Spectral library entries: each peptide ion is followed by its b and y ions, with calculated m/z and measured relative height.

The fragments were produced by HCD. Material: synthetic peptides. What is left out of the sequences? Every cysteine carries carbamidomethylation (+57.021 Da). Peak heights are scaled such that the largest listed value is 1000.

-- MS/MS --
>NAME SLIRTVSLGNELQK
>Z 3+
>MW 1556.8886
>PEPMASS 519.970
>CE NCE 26
    1170.648 10 = b11
    927.562 30 = b9
    888.479 210 = y8
    870.541 50 = b8
    801.446 120 = y7
    757.457 310 = b7
    735.936 40 = y13++
    688.362 670 = y6
    679.394 1000 = y12++
    670.425 170 = b6
    631.341 120 = y5
    622.852 100 = y11++
    585.828 40 = b11++
    571.356 60 = b5
    517.298 40 = y4
    470.309 40 = b4
    464.285 10 = b9++
    444.743 30 = y8++
    435.774 10 = b8++
    401.227 80 = y7++
    388.255 50 = y3
    379.232 70 = b7++
    344.685 30 = y6++
    335.716 40 = b6++
    316.174 10 = y5++
    286.182 20 = b5++
    275.171 40 = y2
    201.123 200 = b2
    147.113 50 = y1

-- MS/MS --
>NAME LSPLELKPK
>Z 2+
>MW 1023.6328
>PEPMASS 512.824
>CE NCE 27
    824.524 100 = y7
    727.471 30 = y6
    614.387 60 = y5
    485.345 20 = y4
    456.282 110 = y8++
    412.766 1000 = y7++
    372.261 10 = y3
    244.166 20 = y2
    201.123 80 = b2

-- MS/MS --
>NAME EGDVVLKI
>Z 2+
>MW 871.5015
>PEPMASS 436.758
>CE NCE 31
    743.466 50 = y7
    741.414 20 = b7
    686.445 30 = y6
    571.418 70 = y5
    500.235 20 = b5
    472.349 390 = y4
    401.167 40 = b4
    373.281 410 = y3
    302.098 80 = b3
    260.197 1000 = y2
    187.071 10 = b2
    132.102 130 = y1

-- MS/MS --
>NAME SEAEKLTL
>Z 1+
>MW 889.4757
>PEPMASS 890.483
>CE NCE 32
    759.388 300 = b7
    658.341 1000 = b6
    603.371 50 = y5
    545.257 220 = b5
    474.329 330 = y4
    417.162 590 = b4
    288.119 410 = b3
    233.150 50 = y2
    217.082 290 = b2

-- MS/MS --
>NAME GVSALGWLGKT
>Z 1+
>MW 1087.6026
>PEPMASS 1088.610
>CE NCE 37
    841.457 93 = b9
    784.435 256 = b8
    774.451 93 = y7
    671.351 512 = b7
    661.367 349 = y6
    604.345 209 = y5
    485.272 674 = b6
    418.266 768 = y4
    315.166 837 = b4
    305.182 1000 = y3
    248.160 674 = y2
    244.129 814 = b3
    157.097 604 = b2

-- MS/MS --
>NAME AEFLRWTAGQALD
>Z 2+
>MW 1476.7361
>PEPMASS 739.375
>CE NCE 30
    1277.664 80 = y11
    1231.622 1000 = b11
    1160.585 630 = b10
    1130.595 70 = y10
    1032.526 370 = b9
    1017.511 130 = y9
    975.505 500 = b8
    904.468 420 = b7
    803.420 150 = b6
    675.331 20 = y7
    672.857 20 = b12++
    617.341 370 = b5
    616.315 770 = b11++
    580.796 590 = b10++
    574.283 60 = y6
    516.767 180 = b9++
    503.246 50 = y5
    488.256 140 = b8++
    461.239 60 = b4
    452.737 60 = b7++
    446.225 20 = y4
    348.155 260 = b3
    318.166 160 = y3
    247.129 680 = y2
    201.087 490 = b2
    134.045 30 = y1

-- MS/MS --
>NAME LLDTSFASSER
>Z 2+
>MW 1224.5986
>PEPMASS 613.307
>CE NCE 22
    1112.522 70 = y10
    999.438 1000 = y9
    884.411 250 = y8
    835.420 20 = b8
    783.363 330 = y7
    748.388 50 = b7
    696.331 410 = y6
    677.350 70 = b6
    556.765 100 = y10++
    549.263 370 = y5
    530.282 120 = b5
    500.223 50 = y9++
    478.226 250 = y4
    443.250 190 = b4
    392.185 10 = y7++
    391.194 100 = y3
    342.202 310 = b3
    304.162 30 = y2
    227.175 830 = b2
    175.119 40 = y1

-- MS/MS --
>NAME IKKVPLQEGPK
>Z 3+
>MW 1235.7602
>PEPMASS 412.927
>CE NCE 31
    995.588 40 = y9
    867.493 240 = y8
    768.425 1000 = y7
    671.372 270 = y6
    566.402 130 = b5
    562.345 520 = y10++
    558.288 510 = y5
    498.298 190 = y9++
    497.308 120 = b9++
    469.350 190 = b4
    430.230 330 = y4
    384.716 420 = y7++
    370.281 50 = b3
    340.247 120 = b6++
    301.187 540 = y3
    283.705 110 = b5++
    244.166 500 = y2
    242.186 180 = b2
    235.178 40 = b4++
    147.113 560 = y1

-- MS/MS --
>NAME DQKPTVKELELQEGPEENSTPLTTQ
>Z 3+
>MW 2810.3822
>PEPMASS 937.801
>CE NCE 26
    1282.640 130 = b23++
    1273.591 50 = y12
    1232.116 110 = b22++
    1168.621 60 = b10
    1127.048 450 = b20++
    1076.524 80 = b19++
    1039.578 80 = b9
    1033.008 130 = b18++
    975.986 160 = b17++
    911.465 110 = b16++
    798.417 140 = b14++
    797.452 70 = b7
    769.907 180 = b13++
    705.385 120 = b12++
    669.357 120 = b6
    641.356 60 = b11++
    559.309 1000 = y5
    372.188 100 = b3
    349.172 260 = y3
    248.124 720 = y2
    244.093 170 = b2
    147.076 590 = y1